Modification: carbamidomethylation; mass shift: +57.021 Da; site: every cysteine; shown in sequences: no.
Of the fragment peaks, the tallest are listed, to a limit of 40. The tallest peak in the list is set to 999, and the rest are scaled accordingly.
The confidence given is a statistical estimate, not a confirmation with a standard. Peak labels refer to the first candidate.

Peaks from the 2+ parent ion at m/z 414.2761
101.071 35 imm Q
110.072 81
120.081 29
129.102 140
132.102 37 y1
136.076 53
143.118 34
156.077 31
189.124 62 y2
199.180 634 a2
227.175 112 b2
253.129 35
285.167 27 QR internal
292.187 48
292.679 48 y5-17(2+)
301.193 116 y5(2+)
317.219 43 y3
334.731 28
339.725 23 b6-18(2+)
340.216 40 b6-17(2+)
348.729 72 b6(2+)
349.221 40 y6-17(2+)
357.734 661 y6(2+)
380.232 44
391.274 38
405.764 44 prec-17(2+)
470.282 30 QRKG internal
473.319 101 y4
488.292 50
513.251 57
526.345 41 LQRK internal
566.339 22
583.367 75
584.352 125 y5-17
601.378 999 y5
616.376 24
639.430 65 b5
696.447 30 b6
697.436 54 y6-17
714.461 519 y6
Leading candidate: LLQRKGL [very high]
Precursor error: -1.5 ppm
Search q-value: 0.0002
Measured neutral mass: 826.538 Da

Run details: Sample source (organism): Homo sapiens. Sample conditions: material: prefrontal cortex, sarkosyl-insoluble filament extract; clinical group: FTLD-TDP type C; extract: sarkosyl-insoluble, chymotrypsin digest; fraction: 4. The protease here was chymotrypsin. Spectra from Q Exactive Plus, fragmentation method HCD.